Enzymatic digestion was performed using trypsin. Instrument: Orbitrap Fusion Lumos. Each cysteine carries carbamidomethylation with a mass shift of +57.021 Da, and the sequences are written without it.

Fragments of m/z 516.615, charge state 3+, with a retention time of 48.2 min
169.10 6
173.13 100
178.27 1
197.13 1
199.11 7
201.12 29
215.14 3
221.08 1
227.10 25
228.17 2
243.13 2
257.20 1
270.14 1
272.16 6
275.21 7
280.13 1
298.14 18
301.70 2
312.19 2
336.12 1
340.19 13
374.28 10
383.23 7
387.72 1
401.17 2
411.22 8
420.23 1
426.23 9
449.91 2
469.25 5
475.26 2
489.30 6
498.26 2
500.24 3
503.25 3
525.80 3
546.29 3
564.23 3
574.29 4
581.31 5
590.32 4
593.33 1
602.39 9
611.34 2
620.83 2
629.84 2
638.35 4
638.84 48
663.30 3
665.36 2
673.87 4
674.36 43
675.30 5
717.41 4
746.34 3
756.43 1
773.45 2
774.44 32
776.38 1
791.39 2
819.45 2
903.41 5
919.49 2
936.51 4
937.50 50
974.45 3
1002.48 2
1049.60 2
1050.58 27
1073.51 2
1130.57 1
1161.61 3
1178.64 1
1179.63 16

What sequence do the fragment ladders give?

The neutral mass is 1546.823 Da for the 3+ precursor at m/z 516.615.

y ladder (C-terminus first), start = water + proton (19.018):
y2 275.21: +256.19 = perhaps K + K
y3 374.28: +99.07 = V
y4 489.30: +115.02 = D
y5 602.39: +113.09 = L/I
y6 717.41: +115.02 = perhaps D
y7 774.44: +57.03 = G
y8 937.50: +163.06 = Y
y9 1050.58: +113.08 = L/I
y10 1179.63: +129.05 = E
From the final y ion to the whole peptide (MH+): 368.20 = a gap that this step does not resolve

In the b series, reading runs from the N-terminus and begins at a proton (1.007):
b2 201.12: +200.11 = tentatively L/I + S, or T + V, order unknown
b3 272.16: +71.04 = A
b5 498.26: +226.10 = tentatively E + P, order unknown
b6 611.34: +113.08 = L/I

b 272.16 plus y 1179.63 differs from the neutral mass plus two protons by 97.05 = P

Reading, N- to C-terminus: [gap 200.11]APELYG[gap 115.02]LDV[gap 256.19] (unresolved stretches are given as masses). Leu and Ile weigh the same, so both are written L.

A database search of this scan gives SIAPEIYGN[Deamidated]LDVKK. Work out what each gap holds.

200.11: SI, 200.116 by calculation
115.02: N[Deamidated], 115.027 by calculation
256.19: KK, 256.190 by calculation
Whole peptide: calculated 1546.824 Da, measured 1546.823.

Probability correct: 0.99
Fragment assignments: 275.21 y2, 374.28 y3, 489.30 y4, 602.39 y5, 301.70 y5^2+, 717.41 y6, 774.44 y7, 387.72 y7^2+, 937.50 y8, 469.25 y8^2+, 1050.58 y9, 525.80 y9^2+, 1179.63 y10, 590.32 y10^2+, 638.84 y11^2+, 426.23 y11^3+, 674.36 y12^2+, 449.91 y12^3+, 201.12 b2, 272.16 b3, 498.26 b5, 611.34 b6, 257.20 y2-H2O, 756.43 y7-H2O, 919.49 y8-H2O, 1161.61 y10-H2O, 581.31 y10-H2O^2+, 629.84 y11-H2O^2+, 665.36 y12-H2O^2+, 593.33 b6-H2O, 173.13 a2, 169.10 internal AP, 199.11 internal PE-CO, 215.14 internal EI-CO, 227.10 internal PE, 228.17 internal VK, 243.13 internal EI, 280.13 internal APE-H2O, 298.14 internal APE, 336.12 internal YGN[Deamidated], 340.19 internal PEI, 401.17 internal GN[Deamidated]LD, 411.22 internal IAPE, 503.25 internal PEIY, 675.30 internal PEIYGN[Deamidated]